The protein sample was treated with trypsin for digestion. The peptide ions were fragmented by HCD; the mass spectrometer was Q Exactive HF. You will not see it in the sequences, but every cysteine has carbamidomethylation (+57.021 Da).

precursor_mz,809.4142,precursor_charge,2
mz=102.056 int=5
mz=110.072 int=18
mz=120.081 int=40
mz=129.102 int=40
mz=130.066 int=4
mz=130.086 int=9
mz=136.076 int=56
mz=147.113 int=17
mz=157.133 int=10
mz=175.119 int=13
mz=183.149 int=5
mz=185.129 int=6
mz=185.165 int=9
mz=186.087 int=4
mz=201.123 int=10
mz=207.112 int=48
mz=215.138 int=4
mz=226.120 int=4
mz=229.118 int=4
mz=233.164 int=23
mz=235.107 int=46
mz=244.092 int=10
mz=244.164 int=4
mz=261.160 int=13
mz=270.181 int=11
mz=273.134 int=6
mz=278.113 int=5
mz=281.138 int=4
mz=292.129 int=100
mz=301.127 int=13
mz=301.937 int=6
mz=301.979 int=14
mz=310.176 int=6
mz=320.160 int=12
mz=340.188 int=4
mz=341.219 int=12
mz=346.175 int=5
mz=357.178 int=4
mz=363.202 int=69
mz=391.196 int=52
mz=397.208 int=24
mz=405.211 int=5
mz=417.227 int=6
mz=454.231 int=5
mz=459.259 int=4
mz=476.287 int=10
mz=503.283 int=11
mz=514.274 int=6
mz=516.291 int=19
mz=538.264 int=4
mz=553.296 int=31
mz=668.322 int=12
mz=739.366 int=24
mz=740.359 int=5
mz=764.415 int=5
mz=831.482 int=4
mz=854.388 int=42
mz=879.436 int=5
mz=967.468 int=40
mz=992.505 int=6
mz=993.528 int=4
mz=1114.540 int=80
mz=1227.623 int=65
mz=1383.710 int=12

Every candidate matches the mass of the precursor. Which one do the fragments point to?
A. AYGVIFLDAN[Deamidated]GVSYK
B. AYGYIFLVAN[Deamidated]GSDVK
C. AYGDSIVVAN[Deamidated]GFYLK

Choose A, AYGVIFLDAN[Deamidated]GVSYK. Looking at matched b and y ions, we get 14 for A, 4 for B and 4 for C.

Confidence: high
Peaks accounted for: 120.081: imm(F); 129.102: y1-H2O; 130.086: y1-NH3; 136.076: imm(Y); 147.113: y1; 201.123: int(LD-CO); 207.112: a2; 229.118: int(LD); 233.164: int(IF-CO); 235.107: b2; 244.092: int(AN[Deamidated]G); 261.160: int(IF); 270.181: int(GVI); 292.129: b3; 310.176: y2; 320.160: int(YGV); 363.202: a4; 391.196: b4; 397.208: y3; 553.296: y5; 668.322: y6; 739.366: y7; 854.388: y8; 967.468: y9; 1114.540: y10; 1227.623: y11; 1383.710: y13